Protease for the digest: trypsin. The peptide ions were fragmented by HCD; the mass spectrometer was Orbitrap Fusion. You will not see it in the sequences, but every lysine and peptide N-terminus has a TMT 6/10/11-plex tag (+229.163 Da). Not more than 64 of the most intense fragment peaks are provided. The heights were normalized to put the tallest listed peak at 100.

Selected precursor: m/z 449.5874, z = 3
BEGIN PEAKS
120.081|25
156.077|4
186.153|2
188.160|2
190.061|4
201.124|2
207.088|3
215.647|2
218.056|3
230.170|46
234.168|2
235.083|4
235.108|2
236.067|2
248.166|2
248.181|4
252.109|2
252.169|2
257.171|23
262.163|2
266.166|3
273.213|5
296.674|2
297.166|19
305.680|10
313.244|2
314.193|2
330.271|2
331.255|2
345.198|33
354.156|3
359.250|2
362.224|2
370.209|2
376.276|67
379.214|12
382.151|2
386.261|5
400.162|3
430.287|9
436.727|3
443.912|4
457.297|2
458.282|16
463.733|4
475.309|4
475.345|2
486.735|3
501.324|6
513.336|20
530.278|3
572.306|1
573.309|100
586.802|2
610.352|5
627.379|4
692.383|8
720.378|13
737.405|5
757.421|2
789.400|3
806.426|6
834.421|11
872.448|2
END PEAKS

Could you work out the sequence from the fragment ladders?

The precursor sits at m/z 449.5874 with charge 3+, so the neutral mass is 1345.740 Da.

y ions read from the C-terminal end; the starting point is water plus a proton (19.018):
y1 376.276: +357.258 = K(+229.16)
y2 513.336: +137.060 = H
y3 627.379: +114.043 = N
Step from the final y ion to the whole peptide (MH+): 719.37 = an unresolved gap

The b series goes from the N-terminus, and its starting value is a proton (1.007):
b1 345.198: +344.191 = D with the terminal +229.16
b2 458.282: +113.084 = L/I
b3 573.309: +115.027 = D
b4 720.378: +147.069 = F
b5 834.421: +114.043 = N
Taking water and the last b ion from MH+ leaves 494.32 = possibly H + K(+229.16)

The matching sequence is DIDFNHK, which has a calculated mass of 1345.740 Da. The masses do not tell L from I, so that choice is not read from the ladders.

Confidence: 0.99
Annotation:
376.276	y1+
513.336	y2+
257.171	y2++
627.379	y3+
314.193	y3++
345.198	b1+
458.282	b2+
573.309	b3+
720.378	b4+
834.421	b5+
359.250	y1-NH3+
610.352	y3-NH3+
305.680	y3-NH3++
757.421	y4-NH3+
379.214	y4-NH3++
872.448	y5-NH3+
436.727	y5-NH3++
430.287	a2+
692.383	a4+
806.426	a5+
443.912	p-NH3+++
252.109	int(NH)
120.081	F immonium
230.170	tag ion